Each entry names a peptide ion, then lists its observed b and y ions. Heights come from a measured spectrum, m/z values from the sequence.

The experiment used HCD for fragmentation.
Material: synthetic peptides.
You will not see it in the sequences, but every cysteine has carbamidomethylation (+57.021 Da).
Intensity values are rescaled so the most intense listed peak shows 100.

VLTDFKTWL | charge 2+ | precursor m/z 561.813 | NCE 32
  132.102=29.37 y1
  213.160=100.00 b2
  314.207=10.66 b3
  318.181=13.53 y2
  419.229=9.85 y3
  429.234=4.31 b4
  512.279=2.92 y8^2
  547.324=31.05 y4
  576.303=4.00 b5
  694.392=53.47 y5
  805.445=11.04 b7
  809.419=33.94 y6
  910.467=89.84 y7
  991.525=5.17 b8
  1023.551=14.59 y8

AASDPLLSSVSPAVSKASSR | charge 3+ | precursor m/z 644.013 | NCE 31
  143.081=36.69 b2
  175.119=3.98 y1
  230.114=8.72 b3
  345.140=17.52 b4
  349.183=3.85 y3
  367.711=1.62 y7^2
  403.230=1.23 y8^2
  420.220=9.86 y4
  442.193=5.55 b5
  451.756=41.28 y9^2
  495.272=36.38 y10^2
  544.807=12.52 y11^2
  548.315=5.69 y5
  555.277=8.78 b6
  588.323=26.51 y12^2
  631.839=100.00 y13^2
  635.347=24.72 y6
  668.361=9.52 b7
  688.381=79.59 y14^2
  734.416=10.21 y7
  744.923=16.31 y15^2
  755.393=3.83 b8
  793.449=76.42 y16^2
  805.453=6.52 y8
  842.425=1.50 b9
  850.963=5.70 y17^2
  894.479=14.56 y18^2
  902.505=67.92 y9
  989.537=55.52 y10
  1088.606=10.99 y11
  1175.638=11.50 y12
  1262.670=20.29 y13
  1375.754=5.30 y14

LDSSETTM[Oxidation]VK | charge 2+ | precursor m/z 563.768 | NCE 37
  147.113=19.65 y1
  229.118=100.00 b2
  246.181=14.39 y2
  316.150=7.17 b3
  393.217=21.66 y3
  494.264=26.95 y4
  595.312=44.02 y5
  724.355=22.09 y6
  811.387=16.70 y7
  898.419=45.92 y8
  1013.446=21.04 y9

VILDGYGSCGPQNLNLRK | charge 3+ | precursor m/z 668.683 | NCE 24
  147.113=0.82 y1
  213.160=38.18 b2
  303.214=1.23 y2
  326.244=3.48 b3
  416.298=0.33 y3
  441.271=2.60 b4
  491.793=0.48 y8^2
  498.292=0.61 b5
  520.304=1.14 y9^2
  530.341=1.49 y4
  600.319=2.04 y10^2
  643.425=0.59 y5
  643.835=2.37 y11^2
  661.356=0.75 b6
  672.346=16.37 y12^2
  753.878=6.17 y13^2
  757.468=0.84 y6
  782.388=28.61 y14^2
  839.902=41.67 y15^2
  896.444=100.00 y16^2
  952.986=4.74 y17^2
  982.579=1.04 y8
  1039.601=1.47 y9
  1199.631=0.65 y10
  1343.685=0.43 y12

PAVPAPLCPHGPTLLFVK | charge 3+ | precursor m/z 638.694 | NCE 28
  147.113=3.73 y1
  169.097=65.38 b2
  197.128=1.94 y3^2
  246.181=2.97 y2
  268.166=41.09 b3
  365.218=0.65 b4
  393.250=2.10 y3
  436.255=1.57 b5
  549.282=0.66 b11^2
  554.829=1.38 y10^2
  634.845=2.77 y11^2
  739.913=33.47 y13^2
  775.432=7.09 y14^2
  806.423=1.33 b8
  817.518=1.57 y7
  823.958=100.00 y15^2
  834.950=1.05 b16^2
  873.492=8.02 y16^2
  909.011=3.27 y17^2
  1108.651=6.99 y10
  1268.682=1.01 y11
  1478.819=1.09 y13

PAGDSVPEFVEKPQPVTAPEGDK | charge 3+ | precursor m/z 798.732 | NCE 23
  147.113=2.15 y1
  169.097=14.01 b2
  226.119=8.62 b3
  262.140=0.81 y2
  319.161=4.01 y3
  341.146=32.84 b4
  428.178=8.31 b5
  457.235=1.38 y9^2
  527.246=37.89 b6
  545.257=8.44 y5
  569.791=9.52 y11^2
  616.294=2.18 y6
  624.299=0.79 b7
  628.812=0.50 b12^2
  633.838=4.18 y12^2
  677.338=0.55 b13^2
  698.359=3.13 y13^2
  717.341=3.88 y7
  741.367=2.86 b14^2
  747.894=3.53 y14^2
  753.341=2.25 b8
  789.894=1.82 b15^2
  816.410=0.57 y8
  821.428=5.79 y15^2
  839.428=1.03 b16^2
  885.949=1.43 y16^2
  900.410=2.11 b9
  913.463=11.32 y9
  925.470=2.05 b18^2
  934.475=100.00 y17^2
  984.010=4.52 y18^2
  999.478=2.91 b10
  1027.526=7.59 y19^2
  1038.518=0.87 b20^2
  1041.521=0.59 y10
  1085.039=2.37 y20^2
  1113.550=15.32 y21^2
  1124.542=1.09 b22^2
  1128.521=2.87 b11
  1138.574=13.54 y11
  1149.068=7.29 y22^2
  1256.616=2.27 b12
  1266.669=1.42 y12
  1395.711=1.16 y13
  1849.933=0.39 b18

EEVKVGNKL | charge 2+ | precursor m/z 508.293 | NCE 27
  132.102=25.44 y1
  259.092=98.05 b2
  260.197=28.96 y2
  329.716=22.74 y6^2
  358.161=18.85 b3
  374.240=8.34 y3
  379.250=78.32 y7^2
  431.261=70.41 y4
  442.745=48.90 b8^2
  443.771=25.49 y8^2
  486.256=7.70 b4
  530.330=85.89 y5
  585.324=24.67 b5
  658.425=95.36 y6
  756.389=16.88 b7
  757.493=100.00 y7
  884.484=20.63 b8
  886.536=9.29 y8

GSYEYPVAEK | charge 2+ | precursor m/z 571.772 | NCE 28
  145.061=5.61 b2
  147.113=7.60 y1
  272.160=1.06 y5^2
  276.155=5.87 y2
  308.124=7.55 b3
  347.193=17.81 y3
  353.692=1.65 y6^2
  437.167=8.83 b4
  446.261=4.05 y4
  499.745=12.90 y8^2
  543.314=82.71 y5
  600.230=2.57 b5
  706.377=100.00 y6
  835.420=66.60 y7
  998.483=20.62 y8

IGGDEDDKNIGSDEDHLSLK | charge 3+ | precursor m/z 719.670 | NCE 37
  147.113=63.28 y1
  171.113=58.30 b2
  228.134=21.73 b3
  260.197=27.95 y2
  343.161=15.69 b4
  347.229=85.01 y3
  460.313=52.93 y4
  522.254=5.48 y9^2
  550.765=9.67 y10^2
  597.372=79.10 y5
  607.307=6.45 y11^2
  712.399=27.51 y6
  728.376=11.47 y13^2
  830.353=16.63 b8
  841.441=14.36 y7
  849.348=9.18 b16^2
  944.396=38.09 b9
  956.468=22.16 y8
  1022.459=22.33 y19^2
  1043.500=22.36 y9
  1100.522=100.00 y10
  1213.606=32.45 y11
  1327.649=32.40 y12

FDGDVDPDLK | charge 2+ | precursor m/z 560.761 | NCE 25
  147.113=7.06 y1
  260.197=28.15 y2
  263.103=84.08 b2
  320.124=11.62 b3
  343.690=0.81 y6^2
  375.224=2.31 y3
  401.203=0.17 y7^2
  429.714=0.85 y8^2
  435.151=22.41 b4
  472.277=72.61 y4
  487.227=1.46 y9^2
  534.219=6.35 b5
  587.304=36.82 y5
  649.246=12.76 b6
  686.372=33.15 y6
  746.299=0.17 b7
  801.399=10.90 y7
  858.420=100.00 y8
  861.326=4.75 b8
  973.447=40.82 y9

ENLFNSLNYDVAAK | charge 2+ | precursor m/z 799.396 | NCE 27
  147.113=9.11 y1
  218.150=12.46 y2
  244.093=70.65 b2
  289.187=28.10 y3
  357.177=53.37 b3
  388.255=12.70 y4
  503.282=15.31 y5
  504.245=6.29 b4
  547.777=1.97 y10^2
  618.288=4.19 b5
  621.312=5.95 y11^2
  666.346=17.49 y6
  677.854=4.53 y12^2
  705.320=3.92 b6
  734.875=0.79 y13^2
  780.389=50.34 y7
  818.404=1.82 b7
  893.473=35.28 y8
  980.505=60.50 y9
  1094.548=100.00 y10
  1210.537=1.58 b10
  1241.616=66.99 y11
  1309.606=1.11 b11
  1354.700=10.88 y12

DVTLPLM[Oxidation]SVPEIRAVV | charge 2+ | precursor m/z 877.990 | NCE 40
  118.086=0.30 y1
  215.103=53.47 b2
  217.155=0.52 y2
  316.150=50.49 b3
  429.234=2.84 b4
  444.293=10.10 y4
  557.377=37.77 y5
  639.371=0.49 b6
  663.876=1.73 y12^2
  686.420=3.47 y6
  720.418=0.94 y13^2
  783.472=100.00 y7
  882.541=12.36 y8
  969.573=31.03 y9
  1116.608=6.65 y10
  1229.692=2.86 y11
  1326.745=10.80 y12